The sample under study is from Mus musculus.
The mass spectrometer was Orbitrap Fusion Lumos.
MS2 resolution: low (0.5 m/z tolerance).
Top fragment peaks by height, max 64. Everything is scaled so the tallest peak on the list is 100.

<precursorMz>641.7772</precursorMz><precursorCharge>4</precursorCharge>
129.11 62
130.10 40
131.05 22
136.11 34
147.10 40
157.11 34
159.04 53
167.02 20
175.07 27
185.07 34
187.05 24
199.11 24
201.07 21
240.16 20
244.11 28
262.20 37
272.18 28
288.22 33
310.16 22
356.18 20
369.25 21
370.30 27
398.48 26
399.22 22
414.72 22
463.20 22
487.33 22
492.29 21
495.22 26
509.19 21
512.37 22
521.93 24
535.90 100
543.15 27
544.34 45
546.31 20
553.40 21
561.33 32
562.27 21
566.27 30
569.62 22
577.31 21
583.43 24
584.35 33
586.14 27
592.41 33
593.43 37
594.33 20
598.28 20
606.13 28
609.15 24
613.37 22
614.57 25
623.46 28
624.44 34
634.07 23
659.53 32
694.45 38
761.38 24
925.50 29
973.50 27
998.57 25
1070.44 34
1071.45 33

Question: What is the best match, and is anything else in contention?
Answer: TGEPSPPHDVLHEPPDTVS[Phospho]DDDK
Probability: 85%
Lower-ranked matches: TGEPSPPHDVLHEPPDT[Phospho]VSDDDK (15%)
The doubt is over which residue is modified.

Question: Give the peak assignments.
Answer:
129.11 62 y1-H2O
130.10 40 unassigned
131.05 22 unassigned
136.11 34 unassigned
147.10 40 y1
157.11 34 unassigned
159.04 53 b2
167.02 20 unassigned
175.07 27 unassigned
185.07 34 unassigned
187.05 24 unassigned
199.11 24 unassigned
201.07 21 unassigned
240.16 20 unassigned
244.11 28 y2-H2O
262.20 37 y2
272.18 28 unassigned
288.22 33 b3
310.16 22 unassigned
356.18 20 unassigned
369.25 21 unassigned
370.30 27 unassigned
398.48 26 unassigned
399.22 22 unassigned
414.72 22 unassigned
463.20 22 unassigned
487.33 22 unassigned
492.29 21 y4
495.22 26 unassigned
509.19 21 b10++
512.37 22 unassigned
521.93 24 unassigned
535.90 100 unassigned
543.15 27 unassigned
544.34 45 unassigned
546.31 20 unassigned
553.40 21 unassigned
561.33 32 y5-H3PO4
562.27 21 unassigned
566.27 30 b11++
569.62 22 unassigned
577.31 21 unassigned
583.43 24 unassigned
584.35 33 unassigned
586.14 27 unassigned
592.41 33 unassigned
593.43 37 unassigned
594.33 20 unassigned
598.28 20 unassigned
606.13 28 unassigned
609.15 24 unassigned
613.37 22 unassigned
614.57 25 unassigned
623.46 28 unassigned
624.44 34 unassigned
634.07 23 unassigned
659.53 32 unassigned
694.45 38 unassigned
761.38 24 y7-H3PO4
925.50 29 unassigned
973.50 27 y9-H3PO4
998.57 25 y17++
1070.44 34 y10-H3PO4
1071.45 33 unassigned

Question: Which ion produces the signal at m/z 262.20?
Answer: The signal at m/z 262.20 corresponds to y2, namely the last 2 residues (DK), charge 1+.

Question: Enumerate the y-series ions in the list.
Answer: y1, y2, y4 and y17.

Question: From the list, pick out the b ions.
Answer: b2, b3, b10 and b11.

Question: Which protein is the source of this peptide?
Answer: RalA-binding protein 1 (Ralbp1, Q62172), residues 44 to 66.